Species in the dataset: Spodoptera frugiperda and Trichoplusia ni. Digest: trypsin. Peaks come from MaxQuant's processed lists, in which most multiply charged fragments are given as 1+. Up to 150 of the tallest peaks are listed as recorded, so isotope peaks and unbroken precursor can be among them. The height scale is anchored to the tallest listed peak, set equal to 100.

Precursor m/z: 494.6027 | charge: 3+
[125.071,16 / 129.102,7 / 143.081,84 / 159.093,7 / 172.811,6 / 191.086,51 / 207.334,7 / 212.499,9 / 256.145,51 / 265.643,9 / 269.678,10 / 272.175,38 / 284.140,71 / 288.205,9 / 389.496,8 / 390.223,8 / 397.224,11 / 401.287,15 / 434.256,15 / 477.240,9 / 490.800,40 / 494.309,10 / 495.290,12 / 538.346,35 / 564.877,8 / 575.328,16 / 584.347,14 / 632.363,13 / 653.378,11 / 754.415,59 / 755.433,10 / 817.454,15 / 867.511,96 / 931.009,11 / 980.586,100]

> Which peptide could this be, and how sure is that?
{"SMPWILTDHILR": "very strong, 99%"}

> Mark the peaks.
mz,ion
159.093,imm. W
191.086,a2
256.145,int PW-CO
269.678,y4(2+)
284.140,int PW
288.205,y2
397.224,int PWI
401.287,y3
434.256,y7(2+)
490.800,y8(2+)
538.346,y4
575.328,y9-NH3(2+)
632.363,y10(2+)
653.378,y5
754.415,y6
867.511,y7
980.586,y8

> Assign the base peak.
Peak m/z 980.586 -> y8: the last 8 residues (ILTDHILR), charge 1+.

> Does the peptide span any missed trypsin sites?
Missed sites: 0.